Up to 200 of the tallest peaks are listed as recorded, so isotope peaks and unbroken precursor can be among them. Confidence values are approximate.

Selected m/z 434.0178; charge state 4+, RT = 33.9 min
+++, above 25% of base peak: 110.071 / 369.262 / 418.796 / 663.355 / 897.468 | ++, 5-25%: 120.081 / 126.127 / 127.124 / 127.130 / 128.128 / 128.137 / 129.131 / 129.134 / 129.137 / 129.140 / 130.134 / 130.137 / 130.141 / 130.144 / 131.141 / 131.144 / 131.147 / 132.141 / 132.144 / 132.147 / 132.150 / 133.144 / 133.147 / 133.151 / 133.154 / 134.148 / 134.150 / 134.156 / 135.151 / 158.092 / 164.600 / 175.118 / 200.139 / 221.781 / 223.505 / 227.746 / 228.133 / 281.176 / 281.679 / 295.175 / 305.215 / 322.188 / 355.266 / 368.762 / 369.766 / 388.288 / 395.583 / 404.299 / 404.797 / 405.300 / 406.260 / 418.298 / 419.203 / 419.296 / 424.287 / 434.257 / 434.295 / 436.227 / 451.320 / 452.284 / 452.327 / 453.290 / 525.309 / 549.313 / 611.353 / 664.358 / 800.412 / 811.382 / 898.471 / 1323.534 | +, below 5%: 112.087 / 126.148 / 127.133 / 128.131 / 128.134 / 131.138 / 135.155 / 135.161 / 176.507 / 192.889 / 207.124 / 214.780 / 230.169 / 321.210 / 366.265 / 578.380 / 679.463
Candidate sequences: {"(+304.21)-K(+304.21)VPHNINFR": 0.99}
Monoisotopic mass: 1732.0394 Da
Mass error: +1.6 ppm
Intensity explained: 74%
Protein match: Cleavage and polyadenylation specificity factor subunit 1 (CPSF1, Q10570)
Protein positions: 894-902
Protein's organism: Homo sapiens
Identified fragments: 110.07 is imm(H), 112.09 is imm(R-NH3), 120.08 is imm(F), 126.13 is reporter, 127.12 is reporter, 127.13 is reporter, 127.13 is reporter, 128.13 is reporter, 128.13 is reporter, 128.13 is reporter, 128.14 is reporter, 129.13 is reporter, 129.13 is reporter, 129.14 is reporter, 129.14 is reporter, 130.13 is reporter, 130.14 is reporter, 130.14 is reporter, 130.14 is reporter, 131.14 is reporter, 131.14 is reporter, 131.14 is reporter, 131.15 is reporter, 132.14 is reporter, 132.14 is reporter, 132.15 is reporter, 132.15 is reporter, 133.14 is reporter, 133.15 is reporter, 133.15 is reporter, 133.15 is reporter, 134.15 is reporter, 134.15 is reporter, 134.16 is reporter, 135.15 is reporter, 135.16 is reporter, 135.16 is reporter, 158.09 is y1-NH3, 175.12 is y1, 200.14 is internal NI-CO, 228.13 is internal NI, 305.22 is cleaved tag, 322.19 is y2, 369.26 is b1++, 369.77 is b1++ 13C, 395.58 is b5+++, 418.80 is b2++, 419.20 is y3-NH3, 419.30 is b2++ 13C, 436.23 is y3, 549.31 is y4, 663.36 is y5, 664.36 is y5 13C, 800.41 is y6, 897.47 is y7, 898.47 is y7 13C

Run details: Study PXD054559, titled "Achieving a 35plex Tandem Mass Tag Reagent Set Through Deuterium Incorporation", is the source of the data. Species sampled: Homo sapiens. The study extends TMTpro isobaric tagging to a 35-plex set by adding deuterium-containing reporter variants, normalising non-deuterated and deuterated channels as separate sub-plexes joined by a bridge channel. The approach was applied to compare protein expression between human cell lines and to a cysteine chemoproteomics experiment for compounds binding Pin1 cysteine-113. Sample details: material: cells. Cleaved with trypsin. The fragmentation method was HCD.